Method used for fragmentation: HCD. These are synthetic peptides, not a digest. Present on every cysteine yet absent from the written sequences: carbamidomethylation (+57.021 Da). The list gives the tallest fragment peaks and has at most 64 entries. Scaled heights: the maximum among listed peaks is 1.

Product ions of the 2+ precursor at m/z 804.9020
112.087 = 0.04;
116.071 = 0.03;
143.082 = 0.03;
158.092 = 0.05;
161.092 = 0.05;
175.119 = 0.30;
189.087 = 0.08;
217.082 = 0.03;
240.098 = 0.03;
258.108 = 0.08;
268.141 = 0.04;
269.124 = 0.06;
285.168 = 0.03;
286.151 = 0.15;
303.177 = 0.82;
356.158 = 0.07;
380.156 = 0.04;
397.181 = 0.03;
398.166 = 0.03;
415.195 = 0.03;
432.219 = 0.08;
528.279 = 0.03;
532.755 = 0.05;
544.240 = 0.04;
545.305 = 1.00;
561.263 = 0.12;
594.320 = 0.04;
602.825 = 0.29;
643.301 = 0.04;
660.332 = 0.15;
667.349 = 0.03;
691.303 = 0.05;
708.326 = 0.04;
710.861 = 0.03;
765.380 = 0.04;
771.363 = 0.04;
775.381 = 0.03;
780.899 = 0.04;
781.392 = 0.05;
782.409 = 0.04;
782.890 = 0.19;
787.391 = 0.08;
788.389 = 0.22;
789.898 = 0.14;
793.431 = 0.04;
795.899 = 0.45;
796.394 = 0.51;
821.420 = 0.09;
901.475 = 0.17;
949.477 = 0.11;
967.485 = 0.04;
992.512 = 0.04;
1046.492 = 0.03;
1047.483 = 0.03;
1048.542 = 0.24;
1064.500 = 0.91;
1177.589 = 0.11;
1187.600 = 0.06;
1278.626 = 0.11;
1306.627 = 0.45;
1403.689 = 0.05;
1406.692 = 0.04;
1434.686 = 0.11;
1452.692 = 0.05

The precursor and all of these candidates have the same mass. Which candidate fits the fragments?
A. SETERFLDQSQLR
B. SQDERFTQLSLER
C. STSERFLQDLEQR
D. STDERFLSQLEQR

Choice C (STSERFLQDLEQR). Matched b and y ions by option: 4 for A, 2 for B, 21 for C and 11 for D.

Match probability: 0.99
Fragment matches: 112.09 -> immonium R-NH3, 158.09 -> y1-NH3, 161.09 -> a2, 175.12 -> y1, 189.09 -> b2, 217.08 -> internal SE, 258.11 -> b3-H2O, 285.17 -> y2-H2O, 286.15 -> y2-NH3, 303.18 -> y2, 415.20 -> y3-NH3, 432.22 -> y3, 528.28 -> y4-NH3, 532.76 -> b9++, 544.24 -> b5-NH3, 545.31 -> y4, 561.26 -> b5, 602.83 -> y9++, 643.30 -> y5-NH3, 660.33 -> y5, 667.35 -> y10++, 691.30 -> b6-NH3, 708.33 -> b6, 710.86 -> y11++, 771.36 -> y6-NH3, 788.39 -> y6, 795.90 -> prec-H2O++, 796.39 -> prec-NH3++, 821.42 -> b7, 901.48 -> y7, 949.48 -> b8, 1046.49 -> b9-H2O, 1047.48 -> b9-NH3, 1048.54 -> y8, 1064.50 -> b9, 1177.59 -> b10, 1278.63 -> a11, 1306.63 -> b11, 1403.69 -> y11-NH3, 1406.69 -> a12, 1434.69 -> b12